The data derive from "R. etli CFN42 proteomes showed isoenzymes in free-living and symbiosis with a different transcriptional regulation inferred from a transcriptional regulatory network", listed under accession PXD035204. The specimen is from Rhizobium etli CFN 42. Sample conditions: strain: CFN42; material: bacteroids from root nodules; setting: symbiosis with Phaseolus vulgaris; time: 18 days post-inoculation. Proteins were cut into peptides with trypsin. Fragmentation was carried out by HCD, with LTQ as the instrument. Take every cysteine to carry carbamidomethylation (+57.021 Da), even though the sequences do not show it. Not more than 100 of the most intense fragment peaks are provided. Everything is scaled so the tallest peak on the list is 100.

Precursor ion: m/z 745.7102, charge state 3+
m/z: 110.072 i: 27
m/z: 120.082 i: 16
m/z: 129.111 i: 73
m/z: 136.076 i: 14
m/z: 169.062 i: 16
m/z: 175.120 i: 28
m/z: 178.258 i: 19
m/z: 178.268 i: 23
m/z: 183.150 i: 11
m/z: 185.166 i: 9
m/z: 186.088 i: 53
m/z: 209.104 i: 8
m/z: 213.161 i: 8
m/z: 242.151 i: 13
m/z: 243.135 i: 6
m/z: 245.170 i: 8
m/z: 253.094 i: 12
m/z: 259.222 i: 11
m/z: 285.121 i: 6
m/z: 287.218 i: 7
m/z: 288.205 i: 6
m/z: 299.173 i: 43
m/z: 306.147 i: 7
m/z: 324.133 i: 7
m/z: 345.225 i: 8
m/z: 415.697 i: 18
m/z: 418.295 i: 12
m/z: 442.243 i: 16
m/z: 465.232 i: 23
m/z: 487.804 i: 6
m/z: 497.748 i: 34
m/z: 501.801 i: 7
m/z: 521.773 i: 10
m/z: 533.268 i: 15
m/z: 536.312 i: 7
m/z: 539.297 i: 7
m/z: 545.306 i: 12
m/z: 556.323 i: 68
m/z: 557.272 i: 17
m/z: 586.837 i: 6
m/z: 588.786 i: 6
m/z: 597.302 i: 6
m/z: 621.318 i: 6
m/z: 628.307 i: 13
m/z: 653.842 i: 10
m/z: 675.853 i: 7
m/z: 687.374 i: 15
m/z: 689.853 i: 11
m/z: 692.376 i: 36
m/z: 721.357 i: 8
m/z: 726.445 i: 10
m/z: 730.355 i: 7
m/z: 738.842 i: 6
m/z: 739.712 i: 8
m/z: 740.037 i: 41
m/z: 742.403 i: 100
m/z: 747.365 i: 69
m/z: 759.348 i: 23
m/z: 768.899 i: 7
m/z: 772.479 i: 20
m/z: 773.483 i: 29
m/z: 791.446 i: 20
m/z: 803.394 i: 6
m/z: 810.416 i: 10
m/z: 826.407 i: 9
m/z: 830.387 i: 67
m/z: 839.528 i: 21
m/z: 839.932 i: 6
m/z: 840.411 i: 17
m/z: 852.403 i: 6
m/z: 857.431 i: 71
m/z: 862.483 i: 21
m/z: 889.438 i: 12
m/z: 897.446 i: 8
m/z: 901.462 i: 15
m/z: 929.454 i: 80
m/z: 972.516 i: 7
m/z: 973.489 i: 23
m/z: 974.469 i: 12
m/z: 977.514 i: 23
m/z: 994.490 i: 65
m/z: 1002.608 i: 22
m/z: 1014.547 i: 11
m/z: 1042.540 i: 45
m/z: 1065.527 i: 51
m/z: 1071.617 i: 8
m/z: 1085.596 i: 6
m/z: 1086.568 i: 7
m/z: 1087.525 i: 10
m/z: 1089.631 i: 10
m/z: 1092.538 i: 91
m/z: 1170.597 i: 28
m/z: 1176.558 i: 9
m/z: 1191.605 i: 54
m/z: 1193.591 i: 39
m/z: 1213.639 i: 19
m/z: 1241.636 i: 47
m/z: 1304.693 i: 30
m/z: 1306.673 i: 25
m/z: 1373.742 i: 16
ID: RIGDDAMAVLQAHDWPGNIR (confidence 0.99)
PTMs: none; Calculated monoisotopic mass: 2234.1015 Da; Matched intensity: 57%; Backbone bonds with an ion: 14 of 19; Protein's organism: Rhizobium etli
Fragment matches: 110.072 [imm H], 175.120 [y1+], 185.166 [VL-CO internal], 209.104 [AH internal], 213.161 [VL internal], 242.151 [LQ internal], 253.094 [HD internal], 288.205 [y2+], 306.147 [b6-NH3++], 324.133 [AHD internal], 415.697 [b8++], 442.243 [b4+], 465.232 [b9++], 497.748 [y8++], 521.773 [b10++], 533.268 [y9++], 539.297 [y5-NH3+], 556.323 [y5+], 557.272 [b5+], 588.786 [y10-NH3++], 597.302 [y10++], 621.318 [b12++], 628.307 [b6+], 653.842 [y11++], 689.853 [b13++], 739.712 [parent-H2O+++], 740.037 [parent-NH3+++], 742.403 [y6+], 747.365 [b14++], 759.348 [b7+], 830.387 [b8+], 839.932 [y15++], 840.411 [b15++], 857.431 [y7+], 897.446 [y16++], 901.462 [a9+], 929.454 [b9+], 974.469 [b18++], 994.490 [y8+], 1014.547 [a10+], 1042.540 [b10+], 1065.527 [y9+], 1170.597 [b11+], 1176.558 [y10-NH3+], 1193.591 [y10+], 1213.639 [a12+], 1241.636 [b12+], 1306.673 [y11+]
Likely also present: GQLVDDAVFAEAVR, charge 2, m/z 745.39; its peaks: 186.088 [b2+], 299.173 [b3+], 345.225 [y3+], 545.306 [y5+], 692.376 [y6+], 791.446 [y7+], 862.483 [y8+], 977.514 [y9+], 1092.538 [y10+], 1191.605 [y11+], 1304.693 [y12+]